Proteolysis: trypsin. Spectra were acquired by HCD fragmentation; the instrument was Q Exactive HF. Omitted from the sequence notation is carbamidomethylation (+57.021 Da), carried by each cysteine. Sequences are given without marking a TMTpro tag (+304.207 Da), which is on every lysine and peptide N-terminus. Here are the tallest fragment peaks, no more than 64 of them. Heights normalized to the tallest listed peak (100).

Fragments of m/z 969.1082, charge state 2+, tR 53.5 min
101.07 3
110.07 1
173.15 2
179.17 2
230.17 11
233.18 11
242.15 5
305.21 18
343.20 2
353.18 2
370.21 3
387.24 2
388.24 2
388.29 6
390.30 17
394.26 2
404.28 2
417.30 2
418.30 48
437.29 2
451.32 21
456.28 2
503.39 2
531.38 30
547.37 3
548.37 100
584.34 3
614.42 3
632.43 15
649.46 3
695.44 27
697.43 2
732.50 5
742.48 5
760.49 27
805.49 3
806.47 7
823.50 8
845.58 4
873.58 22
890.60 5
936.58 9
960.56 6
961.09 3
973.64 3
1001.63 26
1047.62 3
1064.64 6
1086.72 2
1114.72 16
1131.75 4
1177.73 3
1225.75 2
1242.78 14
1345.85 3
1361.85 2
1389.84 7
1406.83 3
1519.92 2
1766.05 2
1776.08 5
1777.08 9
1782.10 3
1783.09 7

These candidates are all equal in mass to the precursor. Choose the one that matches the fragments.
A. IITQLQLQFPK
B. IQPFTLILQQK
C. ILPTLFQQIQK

A, IITQLQLQFPK. b and y ion matches: 18 for A, 3 for B and 5 for C.

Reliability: 99%
Ions assigned: y1 451.32, y2 548.37, y3 695.44, y4 823.50, y5 936.58, y6 1064.64, y7 1177.73, y9 1406.83, y10 1519.92, b1 418.30, b2 531.38, b3 632.43, b4 760.49, b5 873.58, b6 1001.63, b7 1114.72, b8 1242.78, b9 1389.84, y4-H2O 805.49, y4-NH3 806.47, y6-NH3 1047.62, b3-H2O 614.42, b4-H2O 742.48, b8-NH3 1225.75, a1 390.30, a2 503.39, a4 732.50, a5 845.58, a6 973.64, a7 1086.72, a9 1361.85, internal QL 242.15, internal ITQ 343.20, internal QLQ 370.21, internal ITQL 456.28, Imm-Q 101.07, whole tag 305.21